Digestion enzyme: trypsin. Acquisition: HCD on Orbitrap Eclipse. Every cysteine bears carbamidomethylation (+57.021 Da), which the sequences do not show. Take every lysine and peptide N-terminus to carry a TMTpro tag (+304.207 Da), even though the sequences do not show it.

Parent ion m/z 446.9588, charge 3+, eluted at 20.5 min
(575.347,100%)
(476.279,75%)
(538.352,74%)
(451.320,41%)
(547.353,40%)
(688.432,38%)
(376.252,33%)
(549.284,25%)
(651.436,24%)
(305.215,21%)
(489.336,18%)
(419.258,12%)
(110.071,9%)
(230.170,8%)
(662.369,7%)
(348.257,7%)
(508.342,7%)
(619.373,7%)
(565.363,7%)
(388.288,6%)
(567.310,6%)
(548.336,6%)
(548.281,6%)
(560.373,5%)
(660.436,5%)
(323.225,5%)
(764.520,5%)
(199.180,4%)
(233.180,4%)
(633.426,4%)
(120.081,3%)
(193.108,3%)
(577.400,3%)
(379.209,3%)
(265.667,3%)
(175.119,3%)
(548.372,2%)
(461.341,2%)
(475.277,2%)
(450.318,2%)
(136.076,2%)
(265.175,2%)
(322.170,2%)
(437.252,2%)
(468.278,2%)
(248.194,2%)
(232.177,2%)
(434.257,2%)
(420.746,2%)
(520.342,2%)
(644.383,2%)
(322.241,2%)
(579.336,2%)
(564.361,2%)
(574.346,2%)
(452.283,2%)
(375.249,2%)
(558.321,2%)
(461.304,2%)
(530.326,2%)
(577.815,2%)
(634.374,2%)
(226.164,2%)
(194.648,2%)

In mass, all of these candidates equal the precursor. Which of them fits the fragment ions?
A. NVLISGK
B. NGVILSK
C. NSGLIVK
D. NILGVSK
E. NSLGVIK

The peptide is NGVILSK (B).

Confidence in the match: 95%
Ions assigned: 451.320 [y1]; 226.164 [y1 2+]; 538.352 [y2]; 651.436 [y3]; 764.520 [y4]; 419.258 [b1]; 476.279 [b2]; 575.347 [b3]; 688.432 [b4]; 520.342 [y2-H2O]; 633.426 [y3-H2O]; 558.321 [b3-NH3]; 547.353 [a3]; 660.436 [a4]; 305.215 [cleaved tag]